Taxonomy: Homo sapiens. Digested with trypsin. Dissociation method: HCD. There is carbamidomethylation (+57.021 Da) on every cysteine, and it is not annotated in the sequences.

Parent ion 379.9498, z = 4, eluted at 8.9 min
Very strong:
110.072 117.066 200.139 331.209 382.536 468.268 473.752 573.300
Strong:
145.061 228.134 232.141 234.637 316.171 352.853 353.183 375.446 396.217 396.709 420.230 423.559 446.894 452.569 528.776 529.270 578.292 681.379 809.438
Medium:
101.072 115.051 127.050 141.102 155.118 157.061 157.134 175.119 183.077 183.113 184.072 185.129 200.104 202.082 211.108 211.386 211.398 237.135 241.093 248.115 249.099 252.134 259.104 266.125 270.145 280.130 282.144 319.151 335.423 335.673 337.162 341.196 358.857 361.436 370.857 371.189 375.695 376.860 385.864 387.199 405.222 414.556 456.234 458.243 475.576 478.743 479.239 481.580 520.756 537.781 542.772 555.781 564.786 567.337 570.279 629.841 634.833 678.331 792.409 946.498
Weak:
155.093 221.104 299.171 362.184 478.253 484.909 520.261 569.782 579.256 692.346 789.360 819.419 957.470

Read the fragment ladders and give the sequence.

Precursor m/z = 379.9498, charge = 4+, neutral mass = 1515.770 Da.

For the y series, read from the C-terminus and start from water plus a proton (19.018):
y1 175.119: +156.101 = R
y2 232.141: +57.022 = G
y3 331.209: +99.068 = V
y4 468.268: +137.059 = H
y5 567.337: +99.069 = V
y6 681.379: +114.042 = N
y7 809.438: +128.059 = Q
y8 946.498: +137.060 = H
Last y -> MH+ (whole peptide): 570.28 = an unassigned stretch

b series, reading in from the N-terminus, initial value a proton (1.007):
b2 145.061: +144.054 = perhaps G + S (order unknown)
b3 259.104: +114.043 = N

Across the two ladders, b 259.104 to the complement of y 946.498: 312.18 = a mass that would fit R + R

The steps fix <144.054>N<312.18>HQNVHVGR, where a mass stands for residues that they leave open.

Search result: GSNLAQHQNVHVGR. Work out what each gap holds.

GS weighs 144.053, for the gap of 144.054.
LAQ weighs 312.180, for the gap of 312.18.
The whole peptide comes to 1515.765 Da, against 1515.770 measured.

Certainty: near certain, 99%
Marked peaks:
| m/z | ion |
|---|---|
| 175.119 | y1 |
| 232.141 | y2 |
| 331.209 | y3 |
| 468.268 | y4 |
| 234.637 | y4^2 |
| 567.337 | y5 |
| 681.379 | y6 |
| 341.196 | y6^2 |
| 809.438 | y7 |
| 405.222 | y7^2 |
| 946.498 | y8 |
| 473.752 | y8^2 |
| 316.171 | y8^3 |
| 537.781 | y9^2 |
| 358.857 | y9^3 |
| 573.300 | y10^2 |
| 382.536 | y10^3 |
| 629.841 | y11^2 |
| 420.230 | y11^3 |
| 458.243 | y12^3 |
| 145.061 | b2 |
| 259.104 | b3 |
| 792.409 | y7-NH3 |
| 396.709 | y7-NH3^2 |
| 529.270 | y9-NH3^2 |
| 564.786 | y10-NH3^2 |
| 127.050 | b2-H2O |
| 241.093 | b3-H2O |
| 117.066 | a2 |
| 375.446 | precursor-H2O^4 |
| 375.695 | precursor-NH3^4 |
| 157.134 | int(LA-CO) |
| 184.072 | int(SN-H2O) |
| 185.129 | int(LA) |
| 200.104 | int(AQ) |
| 200.139 | int(NL-CO) |
| 202.082 | int(SN) |
| 228.134 | int(NL) |
| 237.135 | int(VH) |
| 266.125 | int(QH) |
| 299.171 | int(NLA) |
| 337.162 | int(AQH) |
| 479.239 | int(HQNV) |
| 101.072 | immonium Q |
| 110.072 | immonium H |